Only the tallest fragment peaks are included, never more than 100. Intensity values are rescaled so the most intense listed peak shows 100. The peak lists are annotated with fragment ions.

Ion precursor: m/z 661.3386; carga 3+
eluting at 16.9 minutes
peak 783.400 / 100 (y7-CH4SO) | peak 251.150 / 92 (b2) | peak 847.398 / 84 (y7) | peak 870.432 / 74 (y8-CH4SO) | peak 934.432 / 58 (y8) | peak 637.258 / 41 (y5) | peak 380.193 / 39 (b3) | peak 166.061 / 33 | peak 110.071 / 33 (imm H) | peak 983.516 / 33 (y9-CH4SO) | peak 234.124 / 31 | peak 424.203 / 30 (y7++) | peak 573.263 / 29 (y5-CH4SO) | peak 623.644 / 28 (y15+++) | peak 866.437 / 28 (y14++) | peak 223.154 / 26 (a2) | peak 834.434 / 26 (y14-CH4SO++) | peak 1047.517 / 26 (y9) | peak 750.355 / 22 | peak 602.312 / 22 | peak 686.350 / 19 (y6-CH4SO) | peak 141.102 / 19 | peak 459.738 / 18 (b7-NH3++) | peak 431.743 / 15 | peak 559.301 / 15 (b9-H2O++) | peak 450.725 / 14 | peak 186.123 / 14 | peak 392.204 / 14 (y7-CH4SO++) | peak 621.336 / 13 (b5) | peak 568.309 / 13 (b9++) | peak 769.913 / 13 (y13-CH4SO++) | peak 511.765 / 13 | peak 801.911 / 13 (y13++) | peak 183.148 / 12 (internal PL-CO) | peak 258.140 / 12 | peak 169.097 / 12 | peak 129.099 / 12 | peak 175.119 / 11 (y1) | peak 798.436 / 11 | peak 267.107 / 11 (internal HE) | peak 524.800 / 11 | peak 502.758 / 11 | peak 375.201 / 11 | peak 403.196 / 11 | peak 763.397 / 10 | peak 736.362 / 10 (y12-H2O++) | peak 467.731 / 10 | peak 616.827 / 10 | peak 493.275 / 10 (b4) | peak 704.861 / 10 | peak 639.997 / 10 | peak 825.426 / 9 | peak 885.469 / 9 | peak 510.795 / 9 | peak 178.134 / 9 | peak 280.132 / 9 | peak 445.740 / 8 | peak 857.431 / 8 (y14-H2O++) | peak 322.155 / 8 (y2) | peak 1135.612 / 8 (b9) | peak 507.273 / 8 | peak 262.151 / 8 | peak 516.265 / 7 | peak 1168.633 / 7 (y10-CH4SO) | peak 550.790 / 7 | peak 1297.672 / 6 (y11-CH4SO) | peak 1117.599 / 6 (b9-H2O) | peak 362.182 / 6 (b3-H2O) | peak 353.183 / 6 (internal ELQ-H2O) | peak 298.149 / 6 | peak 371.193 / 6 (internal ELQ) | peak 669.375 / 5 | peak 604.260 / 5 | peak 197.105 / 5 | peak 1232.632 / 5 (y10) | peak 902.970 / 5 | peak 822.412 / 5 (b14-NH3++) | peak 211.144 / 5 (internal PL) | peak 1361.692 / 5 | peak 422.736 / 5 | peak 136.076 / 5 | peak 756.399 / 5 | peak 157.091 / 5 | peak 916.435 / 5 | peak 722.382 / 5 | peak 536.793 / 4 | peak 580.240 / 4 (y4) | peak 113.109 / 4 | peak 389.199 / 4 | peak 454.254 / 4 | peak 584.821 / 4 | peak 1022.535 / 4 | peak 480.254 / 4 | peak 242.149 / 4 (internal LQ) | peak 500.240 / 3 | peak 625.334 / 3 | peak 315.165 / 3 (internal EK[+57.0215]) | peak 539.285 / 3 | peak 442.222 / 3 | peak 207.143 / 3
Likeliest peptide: LHELQEK[+57.0215]LSPLGEEM[+15.9949]R
Confidence in the match: very likely, 90%
Share of listed intensity explained: 66%
Bonds covered: 13 of 15
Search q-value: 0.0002
Protein match: Apolipoprotein A-I (APOA1, P02647)
Residues whose order the peaks leave open: P10-L11

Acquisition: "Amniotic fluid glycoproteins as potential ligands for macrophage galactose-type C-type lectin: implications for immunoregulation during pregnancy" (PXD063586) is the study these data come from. Sample species: Homo sapiens. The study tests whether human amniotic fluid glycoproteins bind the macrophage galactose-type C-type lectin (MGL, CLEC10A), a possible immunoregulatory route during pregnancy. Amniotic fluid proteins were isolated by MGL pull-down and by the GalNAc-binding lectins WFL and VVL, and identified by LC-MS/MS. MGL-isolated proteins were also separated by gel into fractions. Sample conditions: material: amniotic fluid. Proteolysis was carried out with trypsin. Instrument = Orbitrap Exploris 480.